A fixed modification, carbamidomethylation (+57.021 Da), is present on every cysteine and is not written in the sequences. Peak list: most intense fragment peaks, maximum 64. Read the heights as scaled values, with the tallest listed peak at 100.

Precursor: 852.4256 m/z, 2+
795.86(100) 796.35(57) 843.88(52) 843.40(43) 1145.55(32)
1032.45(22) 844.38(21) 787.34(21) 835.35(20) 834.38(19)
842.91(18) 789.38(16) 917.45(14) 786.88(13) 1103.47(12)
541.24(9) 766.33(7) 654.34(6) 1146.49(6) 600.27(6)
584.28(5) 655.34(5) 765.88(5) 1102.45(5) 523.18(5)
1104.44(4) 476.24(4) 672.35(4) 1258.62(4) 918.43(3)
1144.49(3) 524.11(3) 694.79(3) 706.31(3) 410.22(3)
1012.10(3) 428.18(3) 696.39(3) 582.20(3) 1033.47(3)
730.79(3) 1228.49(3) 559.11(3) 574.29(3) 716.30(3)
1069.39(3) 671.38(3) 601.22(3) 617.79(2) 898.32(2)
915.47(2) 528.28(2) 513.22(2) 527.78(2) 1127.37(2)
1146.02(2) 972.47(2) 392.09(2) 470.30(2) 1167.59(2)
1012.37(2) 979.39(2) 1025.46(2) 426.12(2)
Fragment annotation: 428.18 (b4-H2O) | 476.24 (y4) | 541.24 (b5-H2O) | 559.11 (b5) | 654.34 (b6-H2O) | 672.35 (b6) | 787.34 (b7) | 789.38 (y7) | 843.88 (precursor-H2O++) | 898.32 (b9-NH3) | 915.47 (b9) | 917.45 (y9) | 918.43 (y9 isotope) | 972.47 (b10) | 1032.45 (y10) | 1033.47 (y10 isotope) | 1145.55 (y11) | 1228.49 (b12) | 1258.62 (y12)
What it could be:
1. ENTTIIDGAGQQSEIK: 99%
Molecular formula: C70H118N20O29; Mass error: -0.4 ppm; Matched intensity: 33%; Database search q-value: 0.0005; Stretches of unproven order: E1-T4, G8-A9, S13-K16

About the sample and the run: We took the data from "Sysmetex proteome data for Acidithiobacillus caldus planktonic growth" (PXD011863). Sampled organism(s): Acidithiobacillus caldus. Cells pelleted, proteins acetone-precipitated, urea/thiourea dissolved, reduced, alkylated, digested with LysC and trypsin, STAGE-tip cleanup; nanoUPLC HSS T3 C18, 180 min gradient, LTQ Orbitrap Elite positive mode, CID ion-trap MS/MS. Experimental condition: material: planktonic cells. The protein sample was treated with trypsin for digestion. The experiment used LTQ Orbitrap Elite as its mass spectrometer. The fragment scans are low resolution (about ±0.5 m/z).